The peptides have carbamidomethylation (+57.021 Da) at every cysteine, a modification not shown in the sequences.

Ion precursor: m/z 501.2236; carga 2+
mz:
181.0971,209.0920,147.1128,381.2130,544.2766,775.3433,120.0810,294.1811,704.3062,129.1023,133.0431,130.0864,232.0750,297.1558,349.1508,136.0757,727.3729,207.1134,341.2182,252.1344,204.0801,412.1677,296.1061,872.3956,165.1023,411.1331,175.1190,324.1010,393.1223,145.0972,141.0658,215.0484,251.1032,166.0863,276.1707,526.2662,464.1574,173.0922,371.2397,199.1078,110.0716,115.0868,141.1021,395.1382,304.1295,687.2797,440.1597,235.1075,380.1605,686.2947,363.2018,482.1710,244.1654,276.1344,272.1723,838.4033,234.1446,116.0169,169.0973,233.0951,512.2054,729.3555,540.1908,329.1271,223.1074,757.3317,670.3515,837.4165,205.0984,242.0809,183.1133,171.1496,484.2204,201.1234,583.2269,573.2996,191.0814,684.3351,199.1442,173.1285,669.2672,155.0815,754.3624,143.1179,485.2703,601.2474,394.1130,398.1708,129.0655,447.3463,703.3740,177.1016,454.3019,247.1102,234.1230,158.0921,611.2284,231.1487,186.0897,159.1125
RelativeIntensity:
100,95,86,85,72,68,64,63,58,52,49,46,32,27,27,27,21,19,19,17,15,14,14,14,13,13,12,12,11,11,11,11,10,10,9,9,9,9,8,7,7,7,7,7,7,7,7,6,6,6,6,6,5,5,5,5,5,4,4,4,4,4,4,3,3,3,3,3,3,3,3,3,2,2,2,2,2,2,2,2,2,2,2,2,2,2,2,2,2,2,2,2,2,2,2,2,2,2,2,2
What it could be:
1. EPACYSFK, very strong, 99%
PTMs: only the fixed ones | Error: +0.2 ppm | Explained intensity: 69% | Bonds covered: 7 of 7 | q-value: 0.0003
Fragment matches:
120.0810,immonium F
129.1023,y1-H2O
130.0864,y1-NH3
133.0431,immonium C(cam)
136.0757,immonium Y
141.1021,internal PA-CO
147.1128,y1
169.0973,internal PA
199.1078,a2
204.0801,internal AC-CO
207.1134,internal SF-CO
209.0920,b2-H2O
223.1074,internal YS-CO
232.0750,internal AC
235.1075,internal SF
251.1032,internal YS
276.1707,y2-H2O
294.1811,y2
296.1061,internal CY-CO
324.1010,internal CY
329.1271,internal PAC
363.2018,y3-H2O
380.1605,internal YSF-H2O
381.2130,y3
393.1223,internal CYS-H2O
395.1382,internal ACY
398.1708,internal YSF
411.1331,internal CYS
440.1597,b4-H2O
482.1710,internal ACYS
526.2662,y4-H2O
544.2766,y4
686.2947,y5-H2O
687.2797,y5-NH3
704.3062,y5
757.3317,y6-H2O
775.3433,y6
872.3956,y7

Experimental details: The study covers Spodoptera frugiperda and Trichoplusia ni. Sample conditions: strain: Sf21; material: cells; extract: tryptic peptides, high pH reversed-phase prefractionated; method: MaxQuant Andromeda peak list, HCD FTMS. The proteins had been digested by trypsin. These are deconvoluted peaks, so an ion of higher charge, the precursor included, can appear at its 1+ m/z.